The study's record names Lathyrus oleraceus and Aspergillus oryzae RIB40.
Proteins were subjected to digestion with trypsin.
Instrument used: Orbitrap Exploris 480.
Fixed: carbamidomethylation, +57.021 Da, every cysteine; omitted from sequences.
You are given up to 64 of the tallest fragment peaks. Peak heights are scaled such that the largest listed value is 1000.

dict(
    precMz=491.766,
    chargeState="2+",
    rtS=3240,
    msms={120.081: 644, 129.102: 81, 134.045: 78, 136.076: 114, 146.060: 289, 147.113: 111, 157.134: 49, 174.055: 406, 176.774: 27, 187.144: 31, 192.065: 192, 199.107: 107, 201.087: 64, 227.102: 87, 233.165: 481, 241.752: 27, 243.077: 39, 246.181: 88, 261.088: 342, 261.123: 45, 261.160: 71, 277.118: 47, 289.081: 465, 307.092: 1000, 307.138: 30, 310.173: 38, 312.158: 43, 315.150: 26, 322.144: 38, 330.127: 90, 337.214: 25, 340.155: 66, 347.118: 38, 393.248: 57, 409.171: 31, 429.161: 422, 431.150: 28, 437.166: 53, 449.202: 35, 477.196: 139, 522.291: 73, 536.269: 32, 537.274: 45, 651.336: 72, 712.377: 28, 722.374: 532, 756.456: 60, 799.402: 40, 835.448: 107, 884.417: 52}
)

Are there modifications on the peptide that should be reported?
No, nothing to report.

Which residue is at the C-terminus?
Lysine, K.

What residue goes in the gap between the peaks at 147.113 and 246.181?
The gap is 99.068, which matches valine (V), residue mass 99.068.

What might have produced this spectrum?
FIAEEFVK (99%)

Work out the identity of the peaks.
120.08 Imm-F
129.10 y_1-H2O
147.11 y_1
233.17 a_2
246.18 y_2
261.16 b_2
330.13 internal AEE
393.25 y_3
477.20 internal AEEF
522.29 y_4
651.34 y_5
722.37 y_6
835.45 y_7

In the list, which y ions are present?
y1, y2, y3, y4, y5, y6 and y7.

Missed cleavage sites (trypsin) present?
The peptide contains none.